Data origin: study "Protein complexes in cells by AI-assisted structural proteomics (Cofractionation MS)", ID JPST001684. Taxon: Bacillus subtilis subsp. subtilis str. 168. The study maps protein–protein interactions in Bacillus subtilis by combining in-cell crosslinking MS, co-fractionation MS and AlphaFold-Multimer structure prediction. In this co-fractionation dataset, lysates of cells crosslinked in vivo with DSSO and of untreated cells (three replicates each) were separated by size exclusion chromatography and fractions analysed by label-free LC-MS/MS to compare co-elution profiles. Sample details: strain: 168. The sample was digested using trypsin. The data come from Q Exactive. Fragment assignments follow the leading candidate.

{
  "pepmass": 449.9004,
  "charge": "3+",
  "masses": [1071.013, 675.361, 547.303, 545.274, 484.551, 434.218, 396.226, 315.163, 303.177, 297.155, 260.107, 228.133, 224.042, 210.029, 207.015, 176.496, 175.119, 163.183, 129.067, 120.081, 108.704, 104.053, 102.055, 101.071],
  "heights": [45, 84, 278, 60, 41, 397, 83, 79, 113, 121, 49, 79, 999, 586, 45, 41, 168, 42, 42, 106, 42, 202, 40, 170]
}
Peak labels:
175.119: y1
303.177: y2
434.218: y3
547.303: y4
675.361: y5
228.133: b2
315.163: b3
545.274: b5
297.155: b3-H2O
396.226: b4-H2O
260.107: internal-MQ
101.071: immonium Q
104.053: immonium M
Possible peptides:
#1 LNSVMQQLMQR | very strong
Chemical formula: C55H98N18O17S2 | Calculated mass: 1346.6799 Da | Precursor error: -0.4 ppm | Share of listed intensity explained: 48% | Backbone bonds with an ion: 8 of 10 | Protein: Surfactin synthase subunit 1 (srfAA, P27206) | Location: 2140-2150 | Taxon: Bacillus subtilis | Order not fixed by the main ion series: L1-N2, V4-M5